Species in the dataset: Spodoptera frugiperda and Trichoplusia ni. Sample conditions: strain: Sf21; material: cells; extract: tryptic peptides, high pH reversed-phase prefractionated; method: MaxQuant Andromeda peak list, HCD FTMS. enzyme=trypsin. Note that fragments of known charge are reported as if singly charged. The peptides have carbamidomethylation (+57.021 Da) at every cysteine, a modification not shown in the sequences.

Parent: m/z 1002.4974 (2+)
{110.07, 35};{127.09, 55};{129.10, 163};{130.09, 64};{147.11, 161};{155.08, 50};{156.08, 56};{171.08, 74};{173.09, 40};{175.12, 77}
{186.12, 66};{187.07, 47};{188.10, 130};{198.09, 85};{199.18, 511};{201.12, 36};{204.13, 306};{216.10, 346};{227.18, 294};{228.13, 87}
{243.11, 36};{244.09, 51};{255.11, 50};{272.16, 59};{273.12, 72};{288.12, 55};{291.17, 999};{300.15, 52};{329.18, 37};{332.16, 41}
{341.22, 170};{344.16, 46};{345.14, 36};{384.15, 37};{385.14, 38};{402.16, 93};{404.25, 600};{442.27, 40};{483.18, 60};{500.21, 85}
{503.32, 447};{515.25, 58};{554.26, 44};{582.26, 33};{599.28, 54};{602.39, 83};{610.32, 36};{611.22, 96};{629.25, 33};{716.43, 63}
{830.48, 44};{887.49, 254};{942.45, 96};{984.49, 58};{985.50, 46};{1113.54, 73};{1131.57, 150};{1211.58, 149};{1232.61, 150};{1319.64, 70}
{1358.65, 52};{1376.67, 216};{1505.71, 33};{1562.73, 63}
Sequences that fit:
1. LINTGEGSTEN(+0.98)GNNVVISGK (98%)
Mods: deamidation on N11 | Chemical formula: C82H138N24O34 | Calculated mass: 2002.9807 Da | Error: -0.2 ppm | Intensity explained: 80% | Bonds covered: 17 of 19 | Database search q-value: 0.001 | Precursor neutral mass: 2002.980 Da
Ions assigned:
ion	m/z
y1	147.11
y2	204.13
y3	291.17
y4	404.25
y5	503.32
y6	602.39
y7	716.43
y8	830.48
y9	887.49
y11	1131.57
y12	1232.61
y13	1319.64
y14	1376.67
y15	1505.71
y16	1562.73
b2	227.18
b3	341.22
b4	442.27
y1-H2O	129.10
y1-NH3	130.09
y2-H2O	186.12
y14-H2O	1358.65
b6-H2O	610.32
a2	199.18
int. GE	187.07
int. NT-CO	188.10
int. NT-H2O	198.09
int. IS	201.12
int. NT	216.10
int. IN	228.13
int. GEG	244.09
int. NTG-H2O	255.11
int. NTG	273.12
int. TGE	288.12
int. INT	329.18
int. TGEG	345.14
int. NTGE	402.16